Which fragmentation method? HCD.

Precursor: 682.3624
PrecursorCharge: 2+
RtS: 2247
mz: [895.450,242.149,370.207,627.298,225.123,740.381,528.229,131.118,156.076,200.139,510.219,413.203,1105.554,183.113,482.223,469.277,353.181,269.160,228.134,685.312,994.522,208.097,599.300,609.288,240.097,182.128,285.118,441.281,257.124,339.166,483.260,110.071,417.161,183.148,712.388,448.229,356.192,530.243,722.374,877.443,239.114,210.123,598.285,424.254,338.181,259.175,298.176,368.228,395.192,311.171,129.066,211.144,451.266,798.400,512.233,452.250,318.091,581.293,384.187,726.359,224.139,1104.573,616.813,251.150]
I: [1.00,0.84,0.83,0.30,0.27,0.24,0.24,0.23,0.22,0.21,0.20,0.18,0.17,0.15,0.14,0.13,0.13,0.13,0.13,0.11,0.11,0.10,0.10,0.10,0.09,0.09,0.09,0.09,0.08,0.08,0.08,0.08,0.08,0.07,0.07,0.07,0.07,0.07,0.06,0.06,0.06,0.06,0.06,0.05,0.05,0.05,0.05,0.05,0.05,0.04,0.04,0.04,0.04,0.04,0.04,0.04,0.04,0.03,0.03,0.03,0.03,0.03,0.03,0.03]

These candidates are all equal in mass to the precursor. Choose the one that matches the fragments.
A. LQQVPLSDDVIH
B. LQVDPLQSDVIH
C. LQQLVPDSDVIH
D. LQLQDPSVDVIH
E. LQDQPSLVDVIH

Answer: A (LQQVPLSDDVIH). Matched b and y ions: 13 for A, 5 for B, 8 for C, 5 for D and 5 for E.

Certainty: very high
Labelled peaks: 110.071 is imm H, 156.076 is y1, 183.148 is internal-PL-CO, 200.139 is internal-QV-CO, 211.144 is internal-PL, 224.139 is b2-H2O, 225.123 is b2-NH3, 228.134 is internal-QV, 242.149 is b2, 251.150 is y2-H2O, 257.124 is internal-QQ, 269.160 is y2, 298.176 is internal-PLS, 318.091 is internal-SDD, 353.181 is b3-NH3, 356.192 is internal-QQV, 368.228 is y3, 370.207 is b3, 413.203 is internal-PLSD, 417.161 is internal-SDDV, 441.281 is a4, 448.229 is y8++, 451.266 is b4-H2O, 452.250 is b4-NH3, 469.277 is b4, 483.260 is y4, 528.229 is internal-PLSDD, 598.285 is y5, 616.813 is y11-H2O++, 627.298 is internal-PLSDDV, 685.312 is y6, 798.400 is y7, 877.443 is y8-H2O, 895.450 is y8, 994.522 is y9, 1104.573 is y10-H2O, 1105.554 is y10-NH3